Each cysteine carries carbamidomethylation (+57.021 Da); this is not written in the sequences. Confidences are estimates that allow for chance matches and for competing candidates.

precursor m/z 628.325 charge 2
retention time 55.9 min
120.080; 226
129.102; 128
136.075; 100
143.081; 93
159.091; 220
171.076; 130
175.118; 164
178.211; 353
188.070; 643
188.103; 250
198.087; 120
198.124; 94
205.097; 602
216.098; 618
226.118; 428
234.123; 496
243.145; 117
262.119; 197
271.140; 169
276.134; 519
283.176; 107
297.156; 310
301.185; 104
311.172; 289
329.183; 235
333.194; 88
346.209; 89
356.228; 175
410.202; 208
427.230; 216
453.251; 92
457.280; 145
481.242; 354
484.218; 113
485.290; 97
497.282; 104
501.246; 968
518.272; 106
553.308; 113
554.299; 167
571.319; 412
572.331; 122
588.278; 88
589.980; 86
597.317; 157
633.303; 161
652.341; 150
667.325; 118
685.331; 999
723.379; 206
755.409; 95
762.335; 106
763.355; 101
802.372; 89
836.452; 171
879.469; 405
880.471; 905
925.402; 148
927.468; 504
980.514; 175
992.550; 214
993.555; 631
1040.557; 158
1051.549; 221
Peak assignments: 205.097 (y1); 276.134 (y2); 501.246 (y4); 588.278 (y5); 685.331 (y6); 927.468 (y7); 1040.557 (y8); 216.098 (b2); 329.183 (b3); 571.319 (b4); 755.409 (b6); 980.514 (b8); 1051.549 (b9); 484.218 (y4-17); 667.325 (y6-18); 198.087 (b2-18); 311.172 (b3-18); 553.308 (b4-18); 554.299 (b4-17); 188.103 (a2); 301.185 (a3); 198.124 (internal PQ-28); 226.118 (internal PQ); 297.156 (internal PQA); 356.228 (internal LK(gg)); 410.202 (internal PSPQ); 427.230 (internal K(gg)PS); 457.280 (internal TLK(gg)); 481.242 (internal PSPQA); 159.091 (immonium W)
Proposed peptides: {"NTLK(gg)PSPQAW": "99%"}
Modifications: a diglycine remnant of ubiquitin on K4
Theoretical neutral mass: 1254.6357 Da
Matched intensity: 56%
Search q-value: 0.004
Protein: E3 ubiquitin-protein ligase RNF213 (RNF213, Q63HN8)
Protein positions: 3873-3882
Protein's organism: Homo sapiens
Neutral mass: 1254.635 Da

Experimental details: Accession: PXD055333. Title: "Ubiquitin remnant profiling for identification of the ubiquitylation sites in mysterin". The sample was obtained from Homo sapiens. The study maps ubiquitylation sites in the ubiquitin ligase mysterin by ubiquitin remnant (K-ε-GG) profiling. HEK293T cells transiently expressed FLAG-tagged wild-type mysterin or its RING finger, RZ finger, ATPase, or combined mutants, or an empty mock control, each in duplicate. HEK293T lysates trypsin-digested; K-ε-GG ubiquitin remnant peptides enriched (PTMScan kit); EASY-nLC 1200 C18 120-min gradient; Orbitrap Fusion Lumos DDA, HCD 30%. The enzyme used for digestion was trypsin. Note that the data were acquired on Orbitrap Fusion Lumos with HCD fragmentation.